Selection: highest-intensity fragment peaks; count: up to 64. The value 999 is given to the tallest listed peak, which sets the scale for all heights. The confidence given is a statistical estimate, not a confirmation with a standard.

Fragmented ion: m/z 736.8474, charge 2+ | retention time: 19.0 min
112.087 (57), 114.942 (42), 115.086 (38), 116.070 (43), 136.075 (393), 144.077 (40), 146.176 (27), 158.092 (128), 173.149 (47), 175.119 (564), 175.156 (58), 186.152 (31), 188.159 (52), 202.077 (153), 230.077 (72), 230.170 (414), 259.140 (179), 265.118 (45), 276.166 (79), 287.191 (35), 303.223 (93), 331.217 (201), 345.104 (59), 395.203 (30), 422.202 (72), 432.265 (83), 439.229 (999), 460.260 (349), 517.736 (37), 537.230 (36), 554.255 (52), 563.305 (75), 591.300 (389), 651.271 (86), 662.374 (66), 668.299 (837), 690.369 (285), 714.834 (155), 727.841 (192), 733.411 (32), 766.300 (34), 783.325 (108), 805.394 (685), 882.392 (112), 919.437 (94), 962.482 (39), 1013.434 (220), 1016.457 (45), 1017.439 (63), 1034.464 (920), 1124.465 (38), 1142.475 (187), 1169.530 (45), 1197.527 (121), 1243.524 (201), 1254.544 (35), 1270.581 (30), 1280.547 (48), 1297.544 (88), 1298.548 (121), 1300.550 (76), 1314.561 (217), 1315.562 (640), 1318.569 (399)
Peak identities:
- y1 +R, 175.119
- y2 +T, 276.166
- y3 +Y, 439.229
- y4 +D, 554.255
- y5 +N, 668.299
- y6 +D, 783.325
- y7 +V, 882.392
- y8 +M, 1013.434
- y9 +E, 1142.475
- b1 +(+229.16)-T, 331.217
- b2 +E, 460.260
- b3 +M, 591.300
- b4 +V, 690.369
- b5 +D, 805.394
- b6 +N, 919.437
- b7 +D, 1034.464
- b8 +Y, 1197.527
- y1-NH3, 158.092
- y2-NH3, 259.140
- y3-NH3, 422.202
- y4-NH3, 537.230
- y5-NH3, 651.271
- y6-NH3, 766.300
- y9-H2O, 1124.465
- b7-H2O, 1016.457
- b7-NH3, 1017.439
- a1, 303.223
- a2, 432.265
- a3, 563.305
- a4, 662.374
- a8, 1169.530
- precursor-H2O++, 727.841
- internal-DN, 230.077
- internal-YT, 265.118
- internal-DND, 345.104
- imm(R-NH3), 112.087
- imm(Y), 136.075
- whole tag, 230.170
Candidate sequences:
- (+229.16)-TEMVDNDYTR [confident]
Mods: a TMT 6/10/11-plex tag on the N-terminus
Chemical formula: C58[13C]4H98N15[15N]O23S
Calculated monoisotopic mass: 1471.6816 Da
Precursor error: -0.9 ppm
Explained intensity: 76%
Bonds covered: 9 of 9
Protein: Vgr family protein (EU348_11690, A0A411DN57)
Residues: 592-601
Observed mass: 1471.680 Da

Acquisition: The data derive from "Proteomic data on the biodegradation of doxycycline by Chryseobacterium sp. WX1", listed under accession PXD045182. The sample was taken from Chryseobacterium sp. P567. Protease: trypsin. Instrument used: Orbitrap Exploris 480. Fragmentation used: HCD.